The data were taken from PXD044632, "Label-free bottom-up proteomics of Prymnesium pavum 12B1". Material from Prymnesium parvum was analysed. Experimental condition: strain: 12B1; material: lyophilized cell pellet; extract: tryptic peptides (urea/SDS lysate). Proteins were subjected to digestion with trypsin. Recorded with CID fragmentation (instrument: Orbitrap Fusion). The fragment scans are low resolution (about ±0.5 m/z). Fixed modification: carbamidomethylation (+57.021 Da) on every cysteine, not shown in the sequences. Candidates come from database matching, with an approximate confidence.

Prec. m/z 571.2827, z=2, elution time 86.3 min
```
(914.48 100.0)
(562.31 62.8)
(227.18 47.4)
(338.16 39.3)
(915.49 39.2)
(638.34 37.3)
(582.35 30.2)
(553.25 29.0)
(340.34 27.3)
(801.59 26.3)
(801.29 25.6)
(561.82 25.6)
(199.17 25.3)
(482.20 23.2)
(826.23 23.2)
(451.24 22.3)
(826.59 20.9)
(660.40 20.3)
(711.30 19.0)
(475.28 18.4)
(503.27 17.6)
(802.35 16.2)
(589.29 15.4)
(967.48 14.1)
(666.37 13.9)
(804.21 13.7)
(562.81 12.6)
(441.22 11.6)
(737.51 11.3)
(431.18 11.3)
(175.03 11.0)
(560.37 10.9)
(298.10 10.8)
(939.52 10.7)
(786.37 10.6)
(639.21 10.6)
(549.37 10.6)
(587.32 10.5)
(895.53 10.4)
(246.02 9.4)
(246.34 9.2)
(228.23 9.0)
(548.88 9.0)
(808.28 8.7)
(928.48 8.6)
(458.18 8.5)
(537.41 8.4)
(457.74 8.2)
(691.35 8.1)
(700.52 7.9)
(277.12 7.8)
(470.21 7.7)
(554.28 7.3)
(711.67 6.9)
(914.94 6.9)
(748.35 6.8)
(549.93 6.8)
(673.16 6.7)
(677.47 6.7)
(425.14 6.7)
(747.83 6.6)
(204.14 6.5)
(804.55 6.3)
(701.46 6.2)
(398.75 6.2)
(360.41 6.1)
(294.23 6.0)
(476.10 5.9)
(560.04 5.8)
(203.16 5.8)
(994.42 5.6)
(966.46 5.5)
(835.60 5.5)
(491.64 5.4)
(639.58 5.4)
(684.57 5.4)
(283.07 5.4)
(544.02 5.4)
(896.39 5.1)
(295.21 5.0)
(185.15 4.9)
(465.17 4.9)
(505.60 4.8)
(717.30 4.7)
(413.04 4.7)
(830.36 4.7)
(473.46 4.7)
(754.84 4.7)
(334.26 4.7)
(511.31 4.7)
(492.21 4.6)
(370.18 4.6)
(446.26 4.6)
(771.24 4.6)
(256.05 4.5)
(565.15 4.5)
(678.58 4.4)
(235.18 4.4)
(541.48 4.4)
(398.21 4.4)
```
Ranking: {"DFAAAIAGYSR": "99%"}
Chemical formula: C51H76N14O16
Calculated monoisotopic mass: 1140.5564 Da
Precursor error: -4.8 ppm
Matched intensity: 19%
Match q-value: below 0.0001
Source protein: Uncharacterized protein (AB1Y20_022163, A0AB34JH58)
Labelled peaks:
562.31  p-H2O 2+
553.25  y5
482.20  y4
660.40  b7
589.29  b6
967.48  b10
666.37  y6
737.51  y7
175.03  y1
458.18  b5-H2O
554.28  y5 iso1
425.14  y3
465.17  y4-NH3
717.30  b8
235.18  a2